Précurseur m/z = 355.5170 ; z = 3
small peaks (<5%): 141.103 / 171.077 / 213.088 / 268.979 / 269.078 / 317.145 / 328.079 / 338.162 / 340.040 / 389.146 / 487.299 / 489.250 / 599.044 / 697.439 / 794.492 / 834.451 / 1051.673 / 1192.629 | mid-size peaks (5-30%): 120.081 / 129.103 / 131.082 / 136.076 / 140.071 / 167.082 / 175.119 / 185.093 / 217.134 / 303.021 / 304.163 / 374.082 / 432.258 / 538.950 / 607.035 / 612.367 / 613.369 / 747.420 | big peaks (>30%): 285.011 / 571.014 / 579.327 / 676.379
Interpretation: ETSAPFKER (confident)
Elemental formula: C46H73N13O16
Matched intensity: 39%
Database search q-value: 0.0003
From protein: Bifunctional glutamate/proline--tRNA ligase (EPRS1, P07814)
Measured neutral mass: 1063.529 Da
Annotation:
120.08 imm F
175.12 y(1)
213.09 b(2)-H2O
304.16 y(2)
432.26 y(3)
579.33 y(4)
676.38 y(5)
747.42 y(6)
834.45 y(7)

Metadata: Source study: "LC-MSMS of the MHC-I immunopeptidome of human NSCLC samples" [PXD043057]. In terms of species, the sample is from Homo sapiens. Recorded for this sample: material: lung tumor tissue; clinical group: non-small cell lung carcinoma; extract: MHC class I immunoprecipitation (W6/32), eluted peptides. Digestion protocol: none (no protease). Instrument = orbitrap.